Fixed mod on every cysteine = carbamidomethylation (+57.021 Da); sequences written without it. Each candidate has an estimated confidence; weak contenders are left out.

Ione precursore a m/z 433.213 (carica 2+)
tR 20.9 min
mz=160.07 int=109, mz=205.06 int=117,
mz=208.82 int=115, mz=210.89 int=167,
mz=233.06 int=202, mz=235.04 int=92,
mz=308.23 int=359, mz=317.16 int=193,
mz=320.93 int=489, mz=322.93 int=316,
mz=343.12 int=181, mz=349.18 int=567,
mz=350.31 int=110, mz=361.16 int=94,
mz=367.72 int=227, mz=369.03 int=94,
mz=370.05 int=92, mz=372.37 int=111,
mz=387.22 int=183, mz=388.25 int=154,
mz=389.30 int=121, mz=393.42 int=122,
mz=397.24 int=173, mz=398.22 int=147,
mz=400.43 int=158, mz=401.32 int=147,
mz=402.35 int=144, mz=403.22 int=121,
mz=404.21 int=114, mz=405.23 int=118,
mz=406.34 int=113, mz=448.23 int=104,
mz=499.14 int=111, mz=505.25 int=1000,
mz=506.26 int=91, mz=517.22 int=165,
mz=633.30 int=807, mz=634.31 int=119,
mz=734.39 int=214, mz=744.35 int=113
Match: MTQGVSSR
Confidence: 99%
Next best: n/a
Mods: none; Calculated monoisotopic mass: 864.4124 Da; Bond coverage: 5 of 7; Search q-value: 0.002; Organism: Trypanosoma cruzi; Measured neutral mass: 864.411 Da
Ion assignments: a2 205.06, b2 233.06, y6-H2O++ 308.23, y6++ 317.16, b3-H2O 343.12, y3 349.18, y3 isotope 350.31, b3 361.16, y7++ 367.72, y4 448.23, b5-H2O 499.14, y5 505.25, y5 isotope 506.26, b5 517.22, y6 633.30, y6 isotope 634.31, y7 734.39

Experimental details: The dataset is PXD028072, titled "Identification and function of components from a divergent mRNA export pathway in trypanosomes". The specimen is from Trypanosoma cruzi Dm28c. Recorded for this sample: strain: Dm28c; treatment: pull-down bait TcSub2. Proteolysis was carried out with trypsin. These spectra were measured on LTQ Orbitrap XL ETD. Fragments were measured at unit resolution, so match them within 0.5 m/z.